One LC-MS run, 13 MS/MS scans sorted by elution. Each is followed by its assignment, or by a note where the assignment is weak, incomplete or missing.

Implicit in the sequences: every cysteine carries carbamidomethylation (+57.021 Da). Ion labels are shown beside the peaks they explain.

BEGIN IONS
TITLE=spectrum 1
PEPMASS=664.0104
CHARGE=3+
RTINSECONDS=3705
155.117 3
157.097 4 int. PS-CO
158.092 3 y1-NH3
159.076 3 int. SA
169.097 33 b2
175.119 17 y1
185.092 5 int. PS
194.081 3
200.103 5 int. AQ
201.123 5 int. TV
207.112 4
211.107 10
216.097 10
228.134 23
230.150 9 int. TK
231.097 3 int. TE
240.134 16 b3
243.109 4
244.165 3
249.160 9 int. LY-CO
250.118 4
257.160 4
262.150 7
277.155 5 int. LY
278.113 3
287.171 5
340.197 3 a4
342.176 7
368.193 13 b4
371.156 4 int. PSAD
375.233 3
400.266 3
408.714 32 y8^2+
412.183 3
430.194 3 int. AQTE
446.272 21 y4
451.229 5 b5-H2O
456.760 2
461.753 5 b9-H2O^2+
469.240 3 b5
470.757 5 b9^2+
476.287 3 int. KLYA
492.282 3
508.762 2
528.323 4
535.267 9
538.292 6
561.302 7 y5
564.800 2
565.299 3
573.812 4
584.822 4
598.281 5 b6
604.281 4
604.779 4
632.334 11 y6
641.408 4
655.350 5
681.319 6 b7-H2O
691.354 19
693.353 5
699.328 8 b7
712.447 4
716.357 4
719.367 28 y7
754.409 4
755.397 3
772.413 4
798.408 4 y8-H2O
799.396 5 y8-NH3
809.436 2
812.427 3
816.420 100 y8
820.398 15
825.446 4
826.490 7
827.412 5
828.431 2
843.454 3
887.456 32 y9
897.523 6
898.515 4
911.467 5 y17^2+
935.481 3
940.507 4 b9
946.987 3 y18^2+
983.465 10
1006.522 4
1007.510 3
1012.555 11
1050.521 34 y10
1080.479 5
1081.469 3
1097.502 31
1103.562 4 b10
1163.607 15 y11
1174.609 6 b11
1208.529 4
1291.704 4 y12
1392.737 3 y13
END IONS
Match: PAAQTETKLYAPSADTVAR
Estimated probability: 99%

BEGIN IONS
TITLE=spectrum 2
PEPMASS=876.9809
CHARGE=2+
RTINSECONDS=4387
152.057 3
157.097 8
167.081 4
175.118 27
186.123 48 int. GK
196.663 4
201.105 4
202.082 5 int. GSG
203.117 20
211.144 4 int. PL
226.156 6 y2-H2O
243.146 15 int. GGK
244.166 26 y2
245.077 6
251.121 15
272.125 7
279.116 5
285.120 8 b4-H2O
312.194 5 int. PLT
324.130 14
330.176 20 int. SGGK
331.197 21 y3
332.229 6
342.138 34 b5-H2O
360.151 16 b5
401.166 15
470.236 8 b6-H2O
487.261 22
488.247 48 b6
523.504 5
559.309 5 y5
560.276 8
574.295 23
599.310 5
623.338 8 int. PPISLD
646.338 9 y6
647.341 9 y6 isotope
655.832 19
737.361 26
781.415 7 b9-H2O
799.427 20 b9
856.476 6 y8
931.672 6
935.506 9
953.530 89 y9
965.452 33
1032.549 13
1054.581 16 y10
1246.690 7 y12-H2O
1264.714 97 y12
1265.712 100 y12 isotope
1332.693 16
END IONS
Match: TGSGGKPLTPPISLDSPK picked at isotope +1
Estimated probability: 99%

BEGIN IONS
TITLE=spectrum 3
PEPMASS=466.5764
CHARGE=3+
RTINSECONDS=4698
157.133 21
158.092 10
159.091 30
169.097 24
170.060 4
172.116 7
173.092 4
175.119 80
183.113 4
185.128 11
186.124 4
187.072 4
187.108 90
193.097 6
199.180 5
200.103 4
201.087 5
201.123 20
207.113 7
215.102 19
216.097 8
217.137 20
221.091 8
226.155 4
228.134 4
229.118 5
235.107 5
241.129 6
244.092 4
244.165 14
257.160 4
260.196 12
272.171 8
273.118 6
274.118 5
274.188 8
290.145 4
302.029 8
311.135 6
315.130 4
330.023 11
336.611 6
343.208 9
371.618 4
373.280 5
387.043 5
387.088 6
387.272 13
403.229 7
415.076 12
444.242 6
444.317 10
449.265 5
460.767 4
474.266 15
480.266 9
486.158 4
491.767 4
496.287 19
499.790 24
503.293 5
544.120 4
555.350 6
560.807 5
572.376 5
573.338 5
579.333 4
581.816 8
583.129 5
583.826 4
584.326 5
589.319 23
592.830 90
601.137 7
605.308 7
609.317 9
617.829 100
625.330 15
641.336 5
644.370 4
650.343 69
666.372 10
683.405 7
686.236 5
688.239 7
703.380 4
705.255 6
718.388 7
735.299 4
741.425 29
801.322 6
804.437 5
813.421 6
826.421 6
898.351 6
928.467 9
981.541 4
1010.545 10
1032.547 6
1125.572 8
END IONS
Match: no confident match

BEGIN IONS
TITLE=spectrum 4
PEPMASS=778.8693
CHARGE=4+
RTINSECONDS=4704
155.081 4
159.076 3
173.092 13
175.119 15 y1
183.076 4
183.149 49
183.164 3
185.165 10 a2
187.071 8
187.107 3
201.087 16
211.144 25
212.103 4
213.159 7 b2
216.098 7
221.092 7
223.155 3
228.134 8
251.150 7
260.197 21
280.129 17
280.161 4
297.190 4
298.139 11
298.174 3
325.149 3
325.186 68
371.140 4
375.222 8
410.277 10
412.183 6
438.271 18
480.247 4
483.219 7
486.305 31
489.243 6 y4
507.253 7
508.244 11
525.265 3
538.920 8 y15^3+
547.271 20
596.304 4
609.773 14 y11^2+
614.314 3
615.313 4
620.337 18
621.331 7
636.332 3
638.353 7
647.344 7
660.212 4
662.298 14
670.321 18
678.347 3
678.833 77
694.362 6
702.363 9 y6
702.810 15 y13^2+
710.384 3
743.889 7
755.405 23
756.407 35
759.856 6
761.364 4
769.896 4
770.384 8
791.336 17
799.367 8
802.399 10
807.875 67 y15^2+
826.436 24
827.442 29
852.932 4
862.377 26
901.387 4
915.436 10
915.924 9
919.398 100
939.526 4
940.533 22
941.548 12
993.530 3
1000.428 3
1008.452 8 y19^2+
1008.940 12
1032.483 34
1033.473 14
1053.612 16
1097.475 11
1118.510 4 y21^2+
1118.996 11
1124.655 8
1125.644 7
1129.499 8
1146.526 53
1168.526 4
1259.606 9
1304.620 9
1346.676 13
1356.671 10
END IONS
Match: VLTASYAAVGYGESQPIADNGTEDGREANR picked at isotope +1
Estimated probability: 80%
Alternative assignments: VLTASYAAVGYGESQ(+0.98)PIADNGTEDGREANR (prob. 10%)
A deamidated peptide is hard to tell from a heavier isotope of the unmodified one.

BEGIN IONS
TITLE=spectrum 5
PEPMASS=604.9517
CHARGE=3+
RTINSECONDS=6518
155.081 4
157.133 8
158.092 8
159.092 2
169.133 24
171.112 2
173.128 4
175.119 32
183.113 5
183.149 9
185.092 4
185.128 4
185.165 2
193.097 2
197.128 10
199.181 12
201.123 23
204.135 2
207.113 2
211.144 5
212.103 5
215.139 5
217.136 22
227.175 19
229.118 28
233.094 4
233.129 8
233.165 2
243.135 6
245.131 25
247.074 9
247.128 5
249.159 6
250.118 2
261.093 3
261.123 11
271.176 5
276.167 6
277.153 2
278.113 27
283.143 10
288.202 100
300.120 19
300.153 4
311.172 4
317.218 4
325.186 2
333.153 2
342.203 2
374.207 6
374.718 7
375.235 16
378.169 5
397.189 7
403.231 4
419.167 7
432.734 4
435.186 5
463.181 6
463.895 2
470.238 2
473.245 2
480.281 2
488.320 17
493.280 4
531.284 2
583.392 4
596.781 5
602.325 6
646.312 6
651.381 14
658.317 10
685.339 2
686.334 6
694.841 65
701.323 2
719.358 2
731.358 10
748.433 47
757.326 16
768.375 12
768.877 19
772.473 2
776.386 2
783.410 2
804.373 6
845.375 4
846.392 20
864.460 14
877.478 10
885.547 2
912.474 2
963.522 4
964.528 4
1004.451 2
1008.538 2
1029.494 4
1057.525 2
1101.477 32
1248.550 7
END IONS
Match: no reliable match

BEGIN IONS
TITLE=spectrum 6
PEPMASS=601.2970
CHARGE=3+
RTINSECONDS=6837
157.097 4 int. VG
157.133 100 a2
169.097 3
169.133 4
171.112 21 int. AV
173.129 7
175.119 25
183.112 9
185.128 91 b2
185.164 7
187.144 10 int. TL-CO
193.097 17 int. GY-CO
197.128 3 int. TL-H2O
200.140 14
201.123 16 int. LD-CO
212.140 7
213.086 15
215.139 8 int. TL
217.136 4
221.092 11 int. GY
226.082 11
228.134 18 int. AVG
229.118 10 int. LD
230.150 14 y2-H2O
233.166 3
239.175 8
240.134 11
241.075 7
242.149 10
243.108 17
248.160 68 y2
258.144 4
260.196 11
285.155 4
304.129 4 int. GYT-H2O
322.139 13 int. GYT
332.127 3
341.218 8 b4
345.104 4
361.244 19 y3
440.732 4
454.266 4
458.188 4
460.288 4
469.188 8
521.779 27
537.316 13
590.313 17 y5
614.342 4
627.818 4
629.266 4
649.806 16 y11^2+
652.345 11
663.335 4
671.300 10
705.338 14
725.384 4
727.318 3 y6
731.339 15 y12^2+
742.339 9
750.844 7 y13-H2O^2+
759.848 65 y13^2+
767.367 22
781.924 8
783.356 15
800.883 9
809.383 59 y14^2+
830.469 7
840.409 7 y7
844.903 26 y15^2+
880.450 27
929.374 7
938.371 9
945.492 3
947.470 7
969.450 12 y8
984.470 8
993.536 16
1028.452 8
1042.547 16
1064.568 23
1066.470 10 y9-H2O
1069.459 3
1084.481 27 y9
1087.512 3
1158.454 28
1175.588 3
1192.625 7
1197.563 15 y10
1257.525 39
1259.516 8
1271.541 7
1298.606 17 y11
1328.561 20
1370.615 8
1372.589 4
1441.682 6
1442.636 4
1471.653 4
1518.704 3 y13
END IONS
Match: LAVGYTLDELDNDITK + a sodium ion in place of a proton (+21.982 Da) (site open)
Estimated probability: 90%

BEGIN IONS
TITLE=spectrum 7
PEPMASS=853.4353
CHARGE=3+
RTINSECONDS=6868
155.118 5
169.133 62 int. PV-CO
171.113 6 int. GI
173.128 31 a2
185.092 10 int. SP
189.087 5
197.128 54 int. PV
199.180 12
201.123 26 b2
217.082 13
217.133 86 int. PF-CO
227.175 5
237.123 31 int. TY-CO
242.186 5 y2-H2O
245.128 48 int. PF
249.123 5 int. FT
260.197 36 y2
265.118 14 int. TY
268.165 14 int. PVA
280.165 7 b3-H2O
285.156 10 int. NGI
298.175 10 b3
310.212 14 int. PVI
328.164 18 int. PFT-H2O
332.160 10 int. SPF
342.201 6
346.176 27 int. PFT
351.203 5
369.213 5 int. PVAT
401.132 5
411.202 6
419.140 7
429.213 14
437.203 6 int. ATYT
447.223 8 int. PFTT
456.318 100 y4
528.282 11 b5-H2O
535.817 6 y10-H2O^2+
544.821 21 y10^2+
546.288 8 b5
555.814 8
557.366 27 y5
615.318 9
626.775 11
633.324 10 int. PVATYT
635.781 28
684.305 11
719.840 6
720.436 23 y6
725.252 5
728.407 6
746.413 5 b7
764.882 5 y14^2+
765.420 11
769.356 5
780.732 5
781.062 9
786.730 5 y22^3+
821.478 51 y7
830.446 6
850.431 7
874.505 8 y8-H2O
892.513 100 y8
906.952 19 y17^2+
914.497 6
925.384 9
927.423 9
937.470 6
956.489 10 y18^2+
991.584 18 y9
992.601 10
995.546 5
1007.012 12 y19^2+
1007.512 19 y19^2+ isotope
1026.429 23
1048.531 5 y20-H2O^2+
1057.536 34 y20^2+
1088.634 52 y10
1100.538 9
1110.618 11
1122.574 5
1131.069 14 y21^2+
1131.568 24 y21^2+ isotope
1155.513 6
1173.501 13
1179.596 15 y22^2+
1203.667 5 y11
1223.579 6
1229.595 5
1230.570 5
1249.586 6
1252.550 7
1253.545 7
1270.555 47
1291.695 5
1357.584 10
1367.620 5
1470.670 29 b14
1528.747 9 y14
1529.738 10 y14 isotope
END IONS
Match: LSPFTTVNGISESDPVATYTPVIK + a sodium ion in place of a proton (+21.982 Da) (site open)
Estimated probability: 90%

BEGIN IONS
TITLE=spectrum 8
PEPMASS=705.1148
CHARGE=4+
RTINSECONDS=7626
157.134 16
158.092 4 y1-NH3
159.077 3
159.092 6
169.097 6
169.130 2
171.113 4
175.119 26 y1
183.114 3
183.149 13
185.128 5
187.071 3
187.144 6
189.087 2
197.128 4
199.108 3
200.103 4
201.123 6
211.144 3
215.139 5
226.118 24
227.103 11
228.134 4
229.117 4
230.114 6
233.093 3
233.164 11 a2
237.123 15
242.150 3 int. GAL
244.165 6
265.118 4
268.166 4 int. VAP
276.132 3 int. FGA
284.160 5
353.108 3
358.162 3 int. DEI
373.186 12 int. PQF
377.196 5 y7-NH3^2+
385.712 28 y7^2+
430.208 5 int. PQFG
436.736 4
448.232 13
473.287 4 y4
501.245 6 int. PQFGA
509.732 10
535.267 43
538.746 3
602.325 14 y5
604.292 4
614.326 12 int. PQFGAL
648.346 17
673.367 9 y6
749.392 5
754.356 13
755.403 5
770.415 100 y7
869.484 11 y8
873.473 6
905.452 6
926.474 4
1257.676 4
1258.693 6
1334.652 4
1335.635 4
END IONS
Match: IFGDEIEMTQVAPQFGALVPAEQVAR picked at isotope +1
Estimated probability: 90%

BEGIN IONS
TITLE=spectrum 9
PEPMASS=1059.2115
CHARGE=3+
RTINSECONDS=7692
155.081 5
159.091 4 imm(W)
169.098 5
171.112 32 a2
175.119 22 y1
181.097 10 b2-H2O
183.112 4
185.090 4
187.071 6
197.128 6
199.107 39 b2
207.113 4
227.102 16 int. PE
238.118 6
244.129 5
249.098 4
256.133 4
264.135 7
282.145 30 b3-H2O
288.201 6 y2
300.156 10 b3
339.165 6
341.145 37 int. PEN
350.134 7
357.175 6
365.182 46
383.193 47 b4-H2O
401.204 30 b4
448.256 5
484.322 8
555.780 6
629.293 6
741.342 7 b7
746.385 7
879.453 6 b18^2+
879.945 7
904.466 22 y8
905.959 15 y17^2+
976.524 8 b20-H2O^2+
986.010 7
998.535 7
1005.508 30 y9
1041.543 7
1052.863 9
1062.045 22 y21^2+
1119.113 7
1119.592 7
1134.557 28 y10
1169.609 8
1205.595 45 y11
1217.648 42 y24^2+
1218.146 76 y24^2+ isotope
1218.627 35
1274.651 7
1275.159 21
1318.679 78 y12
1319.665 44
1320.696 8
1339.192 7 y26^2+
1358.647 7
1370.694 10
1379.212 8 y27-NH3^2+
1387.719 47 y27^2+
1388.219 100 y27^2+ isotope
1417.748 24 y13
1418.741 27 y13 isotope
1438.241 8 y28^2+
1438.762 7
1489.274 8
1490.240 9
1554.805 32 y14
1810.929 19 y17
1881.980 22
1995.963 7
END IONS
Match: TPTTPENPTLGALAGAQHVLAETGTGWSQIR picked at isotope +1
Estimated probability: 99%

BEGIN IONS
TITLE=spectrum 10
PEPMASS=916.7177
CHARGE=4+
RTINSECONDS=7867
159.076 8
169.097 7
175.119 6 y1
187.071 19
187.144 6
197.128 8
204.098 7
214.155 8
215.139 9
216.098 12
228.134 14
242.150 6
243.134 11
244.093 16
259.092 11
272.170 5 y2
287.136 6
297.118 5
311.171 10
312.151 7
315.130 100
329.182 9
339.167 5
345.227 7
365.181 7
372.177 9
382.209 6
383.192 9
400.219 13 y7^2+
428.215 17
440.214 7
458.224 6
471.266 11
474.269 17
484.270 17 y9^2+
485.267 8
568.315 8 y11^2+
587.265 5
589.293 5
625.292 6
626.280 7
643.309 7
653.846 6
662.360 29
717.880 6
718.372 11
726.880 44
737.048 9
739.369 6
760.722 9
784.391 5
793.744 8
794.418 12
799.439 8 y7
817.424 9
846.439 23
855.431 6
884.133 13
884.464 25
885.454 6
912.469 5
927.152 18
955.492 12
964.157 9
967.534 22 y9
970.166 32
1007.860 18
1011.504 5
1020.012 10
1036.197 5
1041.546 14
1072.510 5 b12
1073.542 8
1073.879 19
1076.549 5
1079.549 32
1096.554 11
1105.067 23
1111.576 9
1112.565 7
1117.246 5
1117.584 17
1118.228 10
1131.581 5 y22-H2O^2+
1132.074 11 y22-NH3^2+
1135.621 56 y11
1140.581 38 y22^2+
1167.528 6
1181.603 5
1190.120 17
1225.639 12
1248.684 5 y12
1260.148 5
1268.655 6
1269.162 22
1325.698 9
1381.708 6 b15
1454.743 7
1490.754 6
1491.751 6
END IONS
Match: LGLMAQTGDAGGPVIDDQGTVVGM(+15.99)LLPAPATGQQLPR picked at isotope +3
Estimated probability: 50%
Alternative assignments: LGLMAQTGDAGGPVIDDQ(+0.98)GTVVGM(+15.99)LLPAPATGQQLPR picked at isotope +2 (prob. 30%); LGLMAQ(+0.98)TGDAGGPVIDDQGTVVGM(+15.99)LLPAPATGQQLPR picked at isotope +2 (prob. 5%)
A deamidated peptide is hard to tell from a heavier isotope of the unmodified one.

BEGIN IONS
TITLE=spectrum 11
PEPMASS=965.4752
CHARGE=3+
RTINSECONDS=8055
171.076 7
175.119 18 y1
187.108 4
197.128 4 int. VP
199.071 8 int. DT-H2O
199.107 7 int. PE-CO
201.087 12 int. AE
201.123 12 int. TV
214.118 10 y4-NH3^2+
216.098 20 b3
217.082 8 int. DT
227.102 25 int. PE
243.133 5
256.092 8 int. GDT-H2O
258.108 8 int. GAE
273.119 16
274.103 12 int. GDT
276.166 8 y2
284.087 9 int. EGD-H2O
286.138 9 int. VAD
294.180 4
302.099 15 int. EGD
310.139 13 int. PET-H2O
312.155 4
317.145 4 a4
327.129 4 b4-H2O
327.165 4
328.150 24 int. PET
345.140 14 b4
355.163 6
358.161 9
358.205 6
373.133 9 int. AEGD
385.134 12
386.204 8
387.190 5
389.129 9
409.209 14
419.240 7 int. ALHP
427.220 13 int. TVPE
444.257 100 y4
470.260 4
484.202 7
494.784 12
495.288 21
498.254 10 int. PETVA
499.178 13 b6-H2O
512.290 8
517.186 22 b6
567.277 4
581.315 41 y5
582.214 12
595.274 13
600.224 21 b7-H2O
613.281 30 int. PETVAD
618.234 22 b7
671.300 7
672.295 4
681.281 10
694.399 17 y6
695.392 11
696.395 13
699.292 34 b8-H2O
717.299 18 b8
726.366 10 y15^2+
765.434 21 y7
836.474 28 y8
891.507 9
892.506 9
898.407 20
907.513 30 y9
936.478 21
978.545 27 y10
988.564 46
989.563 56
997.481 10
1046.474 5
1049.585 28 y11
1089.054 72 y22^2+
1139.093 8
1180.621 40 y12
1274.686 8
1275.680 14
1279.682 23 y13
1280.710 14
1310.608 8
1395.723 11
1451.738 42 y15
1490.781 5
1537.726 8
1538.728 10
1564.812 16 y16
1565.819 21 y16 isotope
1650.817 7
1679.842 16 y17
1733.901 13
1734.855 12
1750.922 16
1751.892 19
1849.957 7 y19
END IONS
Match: SGAEGDTVPETVADLGDVMAAAAALHPATR picked at isotope +1
Estimated probability: 99%

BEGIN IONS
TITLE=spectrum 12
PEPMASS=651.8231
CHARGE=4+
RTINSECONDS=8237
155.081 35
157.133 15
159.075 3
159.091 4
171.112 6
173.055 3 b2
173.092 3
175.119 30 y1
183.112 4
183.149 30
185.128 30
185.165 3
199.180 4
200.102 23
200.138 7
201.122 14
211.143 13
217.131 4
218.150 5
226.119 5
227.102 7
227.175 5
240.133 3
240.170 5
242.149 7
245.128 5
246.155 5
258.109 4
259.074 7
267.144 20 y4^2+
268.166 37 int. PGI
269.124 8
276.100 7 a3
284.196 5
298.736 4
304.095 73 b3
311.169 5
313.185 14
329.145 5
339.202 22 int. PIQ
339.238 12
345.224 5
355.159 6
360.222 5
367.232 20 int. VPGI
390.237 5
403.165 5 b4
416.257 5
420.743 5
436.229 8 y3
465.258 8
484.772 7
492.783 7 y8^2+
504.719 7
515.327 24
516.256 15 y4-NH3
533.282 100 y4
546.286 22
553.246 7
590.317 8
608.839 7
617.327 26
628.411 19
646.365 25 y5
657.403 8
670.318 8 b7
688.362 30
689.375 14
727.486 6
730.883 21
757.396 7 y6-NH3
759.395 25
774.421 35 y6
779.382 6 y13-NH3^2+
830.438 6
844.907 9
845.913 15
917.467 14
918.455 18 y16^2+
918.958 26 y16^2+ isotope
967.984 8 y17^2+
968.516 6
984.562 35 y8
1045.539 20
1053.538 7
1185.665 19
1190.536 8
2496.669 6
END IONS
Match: DGMVPGIVFGGDNEPLPIQIPFNR + a sodium ion in place of a proton (+21.982 Da) (site open)
Estimated probability: 90%

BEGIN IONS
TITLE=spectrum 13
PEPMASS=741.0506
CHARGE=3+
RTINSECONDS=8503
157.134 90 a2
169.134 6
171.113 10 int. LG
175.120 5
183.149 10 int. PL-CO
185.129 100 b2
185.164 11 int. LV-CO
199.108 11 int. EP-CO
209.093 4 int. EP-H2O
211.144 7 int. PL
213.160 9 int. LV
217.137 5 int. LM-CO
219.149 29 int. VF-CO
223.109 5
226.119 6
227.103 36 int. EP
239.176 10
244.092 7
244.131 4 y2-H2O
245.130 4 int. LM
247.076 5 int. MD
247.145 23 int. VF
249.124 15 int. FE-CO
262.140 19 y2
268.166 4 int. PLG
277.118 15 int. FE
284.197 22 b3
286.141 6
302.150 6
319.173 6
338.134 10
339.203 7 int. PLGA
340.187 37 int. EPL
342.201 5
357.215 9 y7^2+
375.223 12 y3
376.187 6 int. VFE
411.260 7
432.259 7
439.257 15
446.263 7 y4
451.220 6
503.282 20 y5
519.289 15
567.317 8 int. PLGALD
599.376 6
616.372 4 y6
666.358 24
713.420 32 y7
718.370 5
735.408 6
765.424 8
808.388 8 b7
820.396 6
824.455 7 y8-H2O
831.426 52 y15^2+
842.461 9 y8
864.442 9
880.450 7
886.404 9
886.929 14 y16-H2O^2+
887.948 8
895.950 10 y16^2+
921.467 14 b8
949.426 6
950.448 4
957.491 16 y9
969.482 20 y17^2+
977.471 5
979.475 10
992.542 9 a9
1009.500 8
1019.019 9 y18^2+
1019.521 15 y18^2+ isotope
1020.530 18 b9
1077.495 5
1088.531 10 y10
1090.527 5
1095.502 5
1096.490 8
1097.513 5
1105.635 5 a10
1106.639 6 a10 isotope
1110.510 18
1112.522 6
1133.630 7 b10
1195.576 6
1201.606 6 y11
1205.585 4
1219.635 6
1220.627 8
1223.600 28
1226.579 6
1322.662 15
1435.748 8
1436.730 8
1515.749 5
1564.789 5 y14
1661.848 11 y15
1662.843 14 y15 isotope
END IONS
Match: ALVFEPELVLMDEPLGALDK and a sodium ion in place of a proton (+21.982 Da), position not fixed by the fragments
Estimated probability: 90%

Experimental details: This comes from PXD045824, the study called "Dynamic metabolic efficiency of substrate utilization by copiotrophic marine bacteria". Species listed for the study: Alteromonas macleodii and Ruegeria pomeroyi DSS-3. Experimental condition: strain: DSS-3; material: cells; medium: acetate. Proteolytic enzyme: trypsin. MS/MS acquired on Orbitrap Fusion.